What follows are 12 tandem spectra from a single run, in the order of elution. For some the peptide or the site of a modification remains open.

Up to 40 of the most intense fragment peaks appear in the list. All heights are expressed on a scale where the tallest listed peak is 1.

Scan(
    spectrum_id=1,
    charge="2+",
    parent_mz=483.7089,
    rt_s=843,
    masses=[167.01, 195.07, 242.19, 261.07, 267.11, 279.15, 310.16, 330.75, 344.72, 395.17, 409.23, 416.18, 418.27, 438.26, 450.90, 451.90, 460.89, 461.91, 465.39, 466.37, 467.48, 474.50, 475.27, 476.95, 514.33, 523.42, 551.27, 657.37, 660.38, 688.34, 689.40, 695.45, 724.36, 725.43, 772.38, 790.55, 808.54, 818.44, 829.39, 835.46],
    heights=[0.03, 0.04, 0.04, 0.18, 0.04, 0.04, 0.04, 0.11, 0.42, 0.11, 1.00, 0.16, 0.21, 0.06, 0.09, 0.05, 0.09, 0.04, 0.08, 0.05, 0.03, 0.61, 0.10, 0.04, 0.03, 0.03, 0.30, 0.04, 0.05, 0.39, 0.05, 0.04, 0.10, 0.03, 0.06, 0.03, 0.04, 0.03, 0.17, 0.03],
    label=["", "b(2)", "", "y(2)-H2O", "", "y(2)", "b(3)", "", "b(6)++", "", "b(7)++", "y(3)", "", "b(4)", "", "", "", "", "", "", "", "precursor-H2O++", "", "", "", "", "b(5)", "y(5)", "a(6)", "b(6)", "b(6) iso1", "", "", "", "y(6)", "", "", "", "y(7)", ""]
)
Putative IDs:
- HGDQIHEM (prob. 0.99)
Monoisotopic mass: 965.4025 Da | Backbone bonds with an ion: 7 of 7 | Protein match: Leucine dehydrogenase (yqiT, P54531) | Location: 269-276 | Residues whose order the peaks leave open: none

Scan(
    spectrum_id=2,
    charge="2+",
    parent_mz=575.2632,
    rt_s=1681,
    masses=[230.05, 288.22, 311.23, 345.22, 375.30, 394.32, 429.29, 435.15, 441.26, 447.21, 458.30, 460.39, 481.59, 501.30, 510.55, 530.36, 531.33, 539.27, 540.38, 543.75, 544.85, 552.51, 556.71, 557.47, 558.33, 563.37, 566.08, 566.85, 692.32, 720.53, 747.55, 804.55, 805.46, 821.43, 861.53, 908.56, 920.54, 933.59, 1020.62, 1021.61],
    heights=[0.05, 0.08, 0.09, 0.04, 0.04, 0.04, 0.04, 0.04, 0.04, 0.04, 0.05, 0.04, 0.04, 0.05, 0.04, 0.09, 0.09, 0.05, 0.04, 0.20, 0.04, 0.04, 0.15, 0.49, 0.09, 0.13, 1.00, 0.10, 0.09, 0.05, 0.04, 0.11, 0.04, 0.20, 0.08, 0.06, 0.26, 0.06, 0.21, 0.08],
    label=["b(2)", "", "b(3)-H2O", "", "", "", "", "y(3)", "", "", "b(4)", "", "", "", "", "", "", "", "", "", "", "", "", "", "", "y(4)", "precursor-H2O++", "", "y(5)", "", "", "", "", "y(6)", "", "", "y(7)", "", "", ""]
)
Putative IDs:
- (cam)-ATVEEQMER (prob. 0.65)

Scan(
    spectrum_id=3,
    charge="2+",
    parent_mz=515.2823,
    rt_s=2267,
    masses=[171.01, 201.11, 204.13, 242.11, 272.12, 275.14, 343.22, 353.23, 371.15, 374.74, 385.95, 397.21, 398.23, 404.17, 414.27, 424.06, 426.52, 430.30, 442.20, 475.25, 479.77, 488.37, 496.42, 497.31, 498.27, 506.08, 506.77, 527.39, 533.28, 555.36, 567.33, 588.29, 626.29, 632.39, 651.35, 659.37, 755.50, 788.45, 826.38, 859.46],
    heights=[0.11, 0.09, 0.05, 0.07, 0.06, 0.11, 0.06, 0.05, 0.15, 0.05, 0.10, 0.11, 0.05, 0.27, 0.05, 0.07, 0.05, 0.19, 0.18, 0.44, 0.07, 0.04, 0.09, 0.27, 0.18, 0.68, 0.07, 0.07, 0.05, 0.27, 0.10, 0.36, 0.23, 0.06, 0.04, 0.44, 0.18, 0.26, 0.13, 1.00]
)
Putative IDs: unknown

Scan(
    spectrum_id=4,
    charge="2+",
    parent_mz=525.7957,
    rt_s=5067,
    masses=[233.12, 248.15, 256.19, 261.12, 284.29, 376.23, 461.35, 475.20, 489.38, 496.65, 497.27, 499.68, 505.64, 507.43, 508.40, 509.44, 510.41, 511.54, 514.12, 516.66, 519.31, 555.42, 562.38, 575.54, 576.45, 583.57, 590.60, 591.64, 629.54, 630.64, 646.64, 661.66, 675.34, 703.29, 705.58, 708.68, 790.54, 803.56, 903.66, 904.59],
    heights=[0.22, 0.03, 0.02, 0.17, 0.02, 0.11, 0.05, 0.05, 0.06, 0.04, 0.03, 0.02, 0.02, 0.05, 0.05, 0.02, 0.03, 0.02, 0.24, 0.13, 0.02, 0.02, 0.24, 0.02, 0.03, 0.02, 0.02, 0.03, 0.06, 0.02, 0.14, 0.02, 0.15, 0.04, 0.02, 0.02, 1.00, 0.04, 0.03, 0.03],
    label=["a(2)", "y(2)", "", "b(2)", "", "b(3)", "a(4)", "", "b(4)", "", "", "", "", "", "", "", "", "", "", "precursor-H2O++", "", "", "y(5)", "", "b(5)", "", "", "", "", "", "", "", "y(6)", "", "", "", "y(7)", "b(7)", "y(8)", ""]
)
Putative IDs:
- FLDISQVTK (prob. 0.99)
Monoisotopic mass: 1049.5757 Da | Backbone bonds with an ion: 6 of 8 | Protein match: Protein hit (hit, O07513) | Location: 31-39 | Residues whose order the peaks leave open: Q6-V7, T8-K9

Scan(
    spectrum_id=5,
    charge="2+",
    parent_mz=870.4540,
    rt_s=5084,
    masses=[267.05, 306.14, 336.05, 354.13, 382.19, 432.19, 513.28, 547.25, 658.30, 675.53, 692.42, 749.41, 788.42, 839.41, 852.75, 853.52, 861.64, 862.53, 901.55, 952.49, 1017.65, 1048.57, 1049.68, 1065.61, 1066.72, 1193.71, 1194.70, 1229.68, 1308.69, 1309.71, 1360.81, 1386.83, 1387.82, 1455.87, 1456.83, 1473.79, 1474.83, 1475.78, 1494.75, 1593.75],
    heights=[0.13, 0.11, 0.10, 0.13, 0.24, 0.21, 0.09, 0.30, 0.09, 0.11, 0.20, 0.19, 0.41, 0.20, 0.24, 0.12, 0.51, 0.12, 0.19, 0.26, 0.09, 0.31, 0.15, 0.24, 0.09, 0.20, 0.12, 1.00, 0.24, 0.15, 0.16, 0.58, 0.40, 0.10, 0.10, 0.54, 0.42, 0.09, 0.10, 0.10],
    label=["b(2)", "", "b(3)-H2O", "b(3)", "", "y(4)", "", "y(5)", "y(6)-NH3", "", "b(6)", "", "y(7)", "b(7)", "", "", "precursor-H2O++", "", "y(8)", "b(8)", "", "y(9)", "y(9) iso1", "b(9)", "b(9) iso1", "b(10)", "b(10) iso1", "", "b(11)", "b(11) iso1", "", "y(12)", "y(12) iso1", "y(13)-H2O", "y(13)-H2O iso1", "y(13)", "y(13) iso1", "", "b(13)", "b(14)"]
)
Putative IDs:
- HESPQIFIIQN(deam)GEVK (prob. 0.99)
Monoisotopic mass: 1738.8890 Da | Backbone bonds with an ion: 10 of 14 | Protein match: Monothiol bacilliredoxin BrxC (brxC, P39914) | Location: 76-90 | Residues whose order the peaks leave open: H1-E2, P4-I6, G12-E13

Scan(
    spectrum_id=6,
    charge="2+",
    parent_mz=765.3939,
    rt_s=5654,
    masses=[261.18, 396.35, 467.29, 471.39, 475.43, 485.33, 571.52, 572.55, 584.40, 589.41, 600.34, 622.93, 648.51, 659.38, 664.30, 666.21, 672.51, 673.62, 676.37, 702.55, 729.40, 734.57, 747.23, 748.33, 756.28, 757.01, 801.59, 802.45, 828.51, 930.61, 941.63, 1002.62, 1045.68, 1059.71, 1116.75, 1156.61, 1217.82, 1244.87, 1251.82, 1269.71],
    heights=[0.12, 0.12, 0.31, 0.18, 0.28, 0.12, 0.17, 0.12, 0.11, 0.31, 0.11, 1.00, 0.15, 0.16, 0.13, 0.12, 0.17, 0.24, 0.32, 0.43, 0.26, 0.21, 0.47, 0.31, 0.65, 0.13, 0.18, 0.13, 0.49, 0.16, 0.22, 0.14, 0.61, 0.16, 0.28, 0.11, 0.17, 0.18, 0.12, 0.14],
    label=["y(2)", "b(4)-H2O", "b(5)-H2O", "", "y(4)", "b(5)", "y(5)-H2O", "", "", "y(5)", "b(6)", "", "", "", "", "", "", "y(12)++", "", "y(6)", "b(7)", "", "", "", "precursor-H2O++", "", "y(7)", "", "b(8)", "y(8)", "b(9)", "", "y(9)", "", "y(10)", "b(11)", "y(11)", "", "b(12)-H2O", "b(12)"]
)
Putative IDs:
- (+26)-TGQTADEVLNTLNK (prob. 0.85)
Monoisotopic mass: 1528.7733 Da | Backbone bonds with an ion: 11 of 13 | Protein match: Acetate kinase (ackA, P37877) | Location: 255-268 | Residues whose order the peaks leave open: T1-G2, N13-K14

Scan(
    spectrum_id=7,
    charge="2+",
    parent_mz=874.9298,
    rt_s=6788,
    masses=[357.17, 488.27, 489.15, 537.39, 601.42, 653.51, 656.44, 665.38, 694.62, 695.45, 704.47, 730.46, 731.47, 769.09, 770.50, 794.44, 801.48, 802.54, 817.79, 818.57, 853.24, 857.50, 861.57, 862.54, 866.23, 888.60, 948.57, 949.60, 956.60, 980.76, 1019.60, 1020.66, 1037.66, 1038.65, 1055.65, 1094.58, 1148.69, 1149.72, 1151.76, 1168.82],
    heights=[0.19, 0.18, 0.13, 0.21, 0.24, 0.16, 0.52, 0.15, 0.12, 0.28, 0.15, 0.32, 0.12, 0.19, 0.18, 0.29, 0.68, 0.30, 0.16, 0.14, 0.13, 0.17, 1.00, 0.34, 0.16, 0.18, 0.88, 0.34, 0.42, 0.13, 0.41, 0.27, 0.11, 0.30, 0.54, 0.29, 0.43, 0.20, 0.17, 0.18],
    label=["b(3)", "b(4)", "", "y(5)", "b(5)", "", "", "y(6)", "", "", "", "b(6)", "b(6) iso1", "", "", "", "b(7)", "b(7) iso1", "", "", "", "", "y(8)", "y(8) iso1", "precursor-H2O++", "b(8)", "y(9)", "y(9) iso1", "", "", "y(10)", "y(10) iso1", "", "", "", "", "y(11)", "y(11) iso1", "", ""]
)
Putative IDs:
- (cam)-ALDMLEASPVQGFDAK (prob. 0.70)

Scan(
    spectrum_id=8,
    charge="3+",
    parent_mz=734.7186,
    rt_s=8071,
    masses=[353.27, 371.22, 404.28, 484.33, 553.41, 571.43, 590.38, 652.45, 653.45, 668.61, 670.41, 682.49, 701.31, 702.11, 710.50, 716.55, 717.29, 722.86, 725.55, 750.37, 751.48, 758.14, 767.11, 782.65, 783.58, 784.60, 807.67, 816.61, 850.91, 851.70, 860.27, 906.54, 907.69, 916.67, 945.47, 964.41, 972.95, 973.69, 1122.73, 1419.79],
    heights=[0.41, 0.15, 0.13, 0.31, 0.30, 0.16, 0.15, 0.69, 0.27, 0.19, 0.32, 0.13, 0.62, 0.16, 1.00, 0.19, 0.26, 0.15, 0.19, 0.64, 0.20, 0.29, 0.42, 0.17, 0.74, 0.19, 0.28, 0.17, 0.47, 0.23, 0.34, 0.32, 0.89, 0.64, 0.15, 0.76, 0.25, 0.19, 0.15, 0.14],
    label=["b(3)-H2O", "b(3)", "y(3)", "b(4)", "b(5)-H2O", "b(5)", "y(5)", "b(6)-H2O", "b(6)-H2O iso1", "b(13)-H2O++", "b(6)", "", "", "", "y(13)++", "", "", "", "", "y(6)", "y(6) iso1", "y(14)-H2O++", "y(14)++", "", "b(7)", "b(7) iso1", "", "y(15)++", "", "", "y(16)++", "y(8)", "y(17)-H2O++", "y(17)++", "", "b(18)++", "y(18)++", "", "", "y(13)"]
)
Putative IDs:
- (cam)-VTIISVIPSIDTGVC(cam)DAQTR (prob. 0.70)

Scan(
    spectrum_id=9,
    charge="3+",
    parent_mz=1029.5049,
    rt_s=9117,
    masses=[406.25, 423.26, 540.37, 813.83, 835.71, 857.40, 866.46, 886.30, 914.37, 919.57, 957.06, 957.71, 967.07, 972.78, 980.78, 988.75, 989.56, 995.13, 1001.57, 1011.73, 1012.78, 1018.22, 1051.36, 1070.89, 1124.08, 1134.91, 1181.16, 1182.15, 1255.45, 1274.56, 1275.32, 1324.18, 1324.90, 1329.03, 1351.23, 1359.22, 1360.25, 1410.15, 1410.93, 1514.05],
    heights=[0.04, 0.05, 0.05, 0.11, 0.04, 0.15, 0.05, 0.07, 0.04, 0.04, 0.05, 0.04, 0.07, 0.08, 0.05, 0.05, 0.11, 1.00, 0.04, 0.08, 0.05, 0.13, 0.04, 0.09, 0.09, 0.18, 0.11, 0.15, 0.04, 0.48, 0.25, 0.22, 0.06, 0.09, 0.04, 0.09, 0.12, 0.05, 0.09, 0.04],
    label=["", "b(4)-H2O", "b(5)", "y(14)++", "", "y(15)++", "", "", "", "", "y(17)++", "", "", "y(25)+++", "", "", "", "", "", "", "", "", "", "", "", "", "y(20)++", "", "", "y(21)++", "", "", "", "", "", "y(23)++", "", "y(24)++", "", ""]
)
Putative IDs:
- (cam)-NPTAVWDFWSLSPESLHQVTILMSDR (prob. 0.35)

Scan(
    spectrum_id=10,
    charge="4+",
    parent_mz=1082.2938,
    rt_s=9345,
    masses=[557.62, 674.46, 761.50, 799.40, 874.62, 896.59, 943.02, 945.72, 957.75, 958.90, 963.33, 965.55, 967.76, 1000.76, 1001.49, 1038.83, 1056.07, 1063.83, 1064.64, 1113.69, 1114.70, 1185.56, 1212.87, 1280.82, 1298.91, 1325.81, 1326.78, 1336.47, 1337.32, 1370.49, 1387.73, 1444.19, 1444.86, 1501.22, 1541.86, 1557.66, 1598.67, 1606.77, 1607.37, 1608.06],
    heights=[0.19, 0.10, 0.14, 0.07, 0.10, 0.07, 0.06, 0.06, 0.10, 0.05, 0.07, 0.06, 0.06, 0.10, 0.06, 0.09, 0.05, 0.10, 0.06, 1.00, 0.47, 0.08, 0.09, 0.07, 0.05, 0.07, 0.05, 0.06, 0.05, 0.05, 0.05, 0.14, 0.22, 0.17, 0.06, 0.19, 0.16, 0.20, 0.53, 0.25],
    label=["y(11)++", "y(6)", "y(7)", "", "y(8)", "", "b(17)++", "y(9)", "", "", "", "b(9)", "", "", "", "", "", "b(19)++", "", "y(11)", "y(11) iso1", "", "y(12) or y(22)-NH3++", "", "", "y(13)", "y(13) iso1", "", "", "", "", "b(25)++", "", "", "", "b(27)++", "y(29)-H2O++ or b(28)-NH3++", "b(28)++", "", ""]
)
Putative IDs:
- DSFGMVTNLFTDVITNEELLEKDC(cam)DILVPAAISNQITAK at M+1 (prob. 0.65)
- DSFGMVTNLFTDVITN(deam)EELLEKDC(cam)DILVPAAISNQITAK (prob. 0.15)

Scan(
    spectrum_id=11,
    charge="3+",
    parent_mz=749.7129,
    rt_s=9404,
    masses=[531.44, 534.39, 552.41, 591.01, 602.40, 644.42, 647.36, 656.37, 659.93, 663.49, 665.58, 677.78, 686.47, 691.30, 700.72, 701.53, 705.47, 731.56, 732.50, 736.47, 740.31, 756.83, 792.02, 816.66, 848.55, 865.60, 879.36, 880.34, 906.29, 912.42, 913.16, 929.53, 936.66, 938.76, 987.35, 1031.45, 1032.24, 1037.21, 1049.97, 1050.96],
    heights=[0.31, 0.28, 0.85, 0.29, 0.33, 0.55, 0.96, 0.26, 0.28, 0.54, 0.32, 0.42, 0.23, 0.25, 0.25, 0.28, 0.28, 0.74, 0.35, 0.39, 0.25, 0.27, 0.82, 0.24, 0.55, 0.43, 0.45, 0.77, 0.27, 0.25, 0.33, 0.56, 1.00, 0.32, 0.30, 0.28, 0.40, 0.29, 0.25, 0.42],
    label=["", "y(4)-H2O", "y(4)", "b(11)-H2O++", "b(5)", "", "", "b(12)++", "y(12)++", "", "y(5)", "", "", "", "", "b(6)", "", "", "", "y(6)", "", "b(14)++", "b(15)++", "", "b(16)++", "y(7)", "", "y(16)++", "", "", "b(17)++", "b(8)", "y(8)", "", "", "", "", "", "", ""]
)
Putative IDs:
- (cam)-MENGIVDLPATLAEALEEFK (prob. 0.65)

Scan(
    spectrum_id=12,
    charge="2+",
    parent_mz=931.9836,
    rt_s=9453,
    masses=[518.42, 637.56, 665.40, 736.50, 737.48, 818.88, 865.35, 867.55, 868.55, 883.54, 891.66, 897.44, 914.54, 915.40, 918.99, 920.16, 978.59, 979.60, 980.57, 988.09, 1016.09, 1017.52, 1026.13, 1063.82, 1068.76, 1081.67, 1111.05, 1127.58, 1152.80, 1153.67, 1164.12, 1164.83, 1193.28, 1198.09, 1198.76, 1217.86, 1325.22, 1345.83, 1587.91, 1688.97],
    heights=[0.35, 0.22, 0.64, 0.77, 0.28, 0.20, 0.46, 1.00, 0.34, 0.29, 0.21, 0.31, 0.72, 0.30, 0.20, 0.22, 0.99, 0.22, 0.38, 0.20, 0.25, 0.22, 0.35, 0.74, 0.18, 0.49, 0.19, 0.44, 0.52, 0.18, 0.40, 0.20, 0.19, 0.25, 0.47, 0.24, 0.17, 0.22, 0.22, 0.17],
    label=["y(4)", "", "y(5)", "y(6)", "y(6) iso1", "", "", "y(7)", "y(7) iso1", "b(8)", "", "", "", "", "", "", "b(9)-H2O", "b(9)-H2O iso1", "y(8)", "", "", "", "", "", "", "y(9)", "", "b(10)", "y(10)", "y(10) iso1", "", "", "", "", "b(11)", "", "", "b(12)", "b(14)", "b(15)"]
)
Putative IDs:
- (+26)-ELVDEVATLMAFEITR (prob. 0.85)
Monoisotopic mass: 1861.9496 Da | Backbone bonds with an ion: 9 of 15 | Protein match: Uracil phosphoribosyltransferase (upp, P39149) | Location: 31-46 | Residues whose order the peaks leave open: E1-V6, E13-I14

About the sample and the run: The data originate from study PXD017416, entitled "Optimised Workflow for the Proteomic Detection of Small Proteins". This sample is of Bacillus subtilis subsp. subtilis str. 168 origin. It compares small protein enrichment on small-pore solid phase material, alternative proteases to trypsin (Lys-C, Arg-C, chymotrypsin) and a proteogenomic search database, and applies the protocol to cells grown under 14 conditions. The protease here was trypsin. Fragmentation by CID. Fragment masses are of low resolution, good to about 0.5 m/z.